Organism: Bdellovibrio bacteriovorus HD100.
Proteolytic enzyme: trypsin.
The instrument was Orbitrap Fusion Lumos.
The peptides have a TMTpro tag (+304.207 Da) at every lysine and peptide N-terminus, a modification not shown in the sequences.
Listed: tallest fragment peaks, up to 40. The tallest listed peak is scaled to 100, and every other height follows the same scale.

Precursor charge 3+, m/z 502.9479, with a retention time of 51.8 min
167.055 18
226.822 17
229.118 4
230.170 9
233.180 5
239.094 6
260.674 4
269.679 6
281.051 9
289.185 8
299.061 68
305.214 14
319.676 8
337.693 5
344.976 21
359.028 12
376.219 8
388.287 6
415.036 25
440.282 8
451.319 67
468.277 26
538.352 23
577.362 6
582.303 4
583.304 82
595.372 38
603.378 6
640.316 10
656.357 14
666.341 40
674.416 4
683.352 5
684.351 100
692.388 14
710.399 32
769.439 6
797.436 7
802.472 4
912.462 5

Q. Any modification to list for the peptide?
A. None to report.

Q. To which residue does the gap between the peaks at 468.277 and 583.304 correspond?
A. Observed difference: 115.027. Matching residue: aspartate (D). Residue mass: 115.027.

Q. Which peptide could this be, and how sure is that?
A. YDTLDGSK (firm)

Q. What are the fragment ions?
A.
229.118  LD internal
260.674  y2-18^2+
269.679  y2^2+
289.185  y3-18^2+
305.214  intact tag
440.282  a1
451.319  y1
468.277  b1
538.352  y2
577.362  y3-18
583.304  b2
595.372  y3
656.357  a3
666.341  b3-18
684.351  b3
692.388  y4-18
710.399  y4
769.439  a4
797.436  b4
912.462  b5

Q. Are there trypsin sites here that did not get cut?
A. There are none.

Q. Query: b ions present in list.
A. b1, b2, b3, b4 and b5.

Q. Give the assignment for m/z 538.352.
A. Identity of m/z 538.352: y2 - the last 2 residues (SK), charge 1+.